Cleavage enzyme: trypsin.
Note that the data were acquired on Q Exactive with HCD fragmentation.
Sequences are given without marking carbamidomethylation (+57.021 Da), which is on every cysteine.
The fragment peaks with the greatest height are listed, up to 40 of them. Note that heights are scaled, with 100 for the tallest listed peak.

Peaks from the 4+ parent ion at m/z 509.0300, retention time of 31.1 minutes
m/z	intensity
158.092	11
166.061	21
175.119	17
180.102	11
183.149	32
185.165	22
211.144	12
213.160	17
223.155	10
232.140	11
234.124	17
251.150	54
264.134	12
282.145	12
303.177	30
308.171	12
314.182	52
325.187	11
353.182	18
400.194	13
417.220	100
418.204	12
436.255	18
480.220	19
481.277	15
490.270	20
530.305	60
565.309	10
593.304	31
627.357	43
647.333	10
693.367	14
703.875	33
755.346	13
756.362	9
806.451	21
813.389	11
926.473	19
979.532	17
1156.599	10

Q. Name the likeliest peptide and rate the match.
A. IHGN[Deamidated]GLYGLKPPSAPLNAGR (prob. 95%)

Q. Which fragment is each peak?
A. {"158.092": "y1-NH3", "175.119": "y1", "183.149": "int(PL-CO)", "211.144": "int(PL)", "223.155": "a2", "232.140": "y2", "251.150": "b2", "264.134": "int(PPS-H2O)", "282.145": "int(PPS)", "303.177": "y3", "308.171": "b3", "314.182": "y6²⁺", "325.187": "int(PLN)", "353.182": "int(PPSA)", "400.194": "y4-NH3", "417.220": "y4", "480.220": "b5", "490.270": "y10²⁺", "530.305": "y5", "565.309": "a6", "593.304": "b6", "627.357": "y6", "703.875": "b14²⁺", "756.362": "b7", "813.389": "b8", "926.473": "b9", "979.532": "y10"}

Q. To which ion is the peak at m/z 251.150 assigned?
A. You are looking at b2 at m/z 251.150, which corresponds to the first 2 residues (IH), charge 1+.

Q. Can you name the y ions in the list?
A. y1, y2, y3, y4, y5, y6 and y10.

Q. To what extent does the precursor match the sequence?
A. Calc. m/z 509.0286, error +2.7 ppm.